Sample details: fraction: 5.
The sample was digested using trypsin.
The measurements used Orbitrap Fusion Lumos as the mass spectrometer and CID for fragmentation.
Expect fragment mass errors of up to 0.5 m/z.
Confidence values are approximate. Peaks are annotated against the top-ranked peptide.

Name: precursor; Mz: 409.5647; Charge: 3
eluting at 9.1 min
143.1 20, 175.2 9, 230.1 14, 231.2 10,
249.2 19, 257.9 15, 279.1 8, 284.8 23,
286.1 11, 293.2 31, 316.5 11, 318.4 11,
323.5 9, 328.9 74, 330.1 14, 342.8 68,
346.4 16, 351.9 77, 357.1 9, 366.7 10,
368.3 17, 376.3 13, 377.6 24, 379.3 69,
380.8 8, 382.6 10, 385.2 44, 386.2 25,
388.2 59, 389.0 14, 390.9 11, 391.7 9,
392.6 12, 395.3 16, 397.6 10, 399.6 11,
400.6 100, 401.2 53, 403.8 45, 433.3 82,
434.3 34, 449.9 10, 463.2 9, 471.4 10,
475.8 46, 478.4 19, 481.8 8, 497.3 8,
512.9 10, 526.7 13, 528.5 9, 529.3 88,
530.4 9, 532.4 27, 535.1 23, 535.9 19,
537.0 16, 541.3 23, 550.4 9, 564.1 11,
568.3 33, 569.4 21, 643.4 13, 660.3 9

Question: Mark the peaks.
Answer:
- y1, 175.2
- y6^2+, 284.8
- p-H2O^3+, 403.8
- b7^2+, 449.9
- b8^2+, 478.4
- b9^2+, 526.7
- y6, 568.3

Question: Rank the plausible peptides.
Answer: [+229.1629]-GRESPAAGPR (0.95)

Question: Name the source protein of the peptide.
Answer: Bromodomain adjacent to zinc finger domain protein 2A (BAZ2A, Q9UIF9), residues 1767 to 1776.

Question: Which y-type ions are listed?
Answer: y1 and y6.

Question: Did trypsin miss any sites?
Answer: The number of missed sites is 1: after R2.

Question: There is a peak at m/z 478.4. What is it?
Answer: m/z 478.4 is assigned as b8^2+, that is, the first 8 residues (GRESPAAG), charge 2+.